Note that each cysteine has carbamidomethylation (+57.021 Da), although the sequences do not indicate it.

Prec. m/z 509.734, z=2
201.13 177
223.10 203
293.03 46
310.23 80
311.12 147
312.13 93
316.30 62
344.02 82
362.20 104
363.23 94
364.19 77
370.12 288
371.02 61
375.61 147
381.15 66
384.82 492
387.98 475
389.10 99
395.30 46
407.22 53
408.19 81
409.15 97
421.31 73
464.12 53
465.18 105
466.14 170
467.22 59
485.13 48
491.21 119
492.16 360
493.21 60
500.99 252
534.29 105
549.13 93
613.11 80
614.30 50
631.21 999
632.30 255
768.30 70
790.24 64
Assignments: 362.20 y3 +NTK, 534.29 y5 +GD, 631.21 y6 +P, 316.30 y6²⁺, 768.30 y7 +H, 384.82 y7²⁺, 466.14 y8²⁺ +Y, 387.98 b3 +SYH, 485.13 b4 +P, 613.11 y6-H2O, 370.12 b3-H2O, 223.10 a2, 500.99 precursor-H2O²⁺, 371.02 b3-H2O iso1, 389.10 b3 iso1, 632.30 y6 iso1
Plausible peptides:
* SYHPGDNTK: 99%
Modifications: none | Matched intensity: 62% | Backbone bonds with an ion: 5 of 8 | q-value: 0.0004 | Protein match: Polyketide synthase PksN (pksN, O31782) | Location: 5475-5483 | Organism: Bacillus subtilis | Precursor neutral mass: 1017.453 Da

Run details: Sampled organism(s): Bacillus subtilis subsp. subtilis NCIB 3610 = ATCC 6051 = DSM 10. Sample details: strain: NCIB 3610; material: pellicle biofilm cells; time: 28 h. The digesting enzyme was trypsin. Frag. method: HCD. MS2 resolution: low (0.5 m/z tolerance).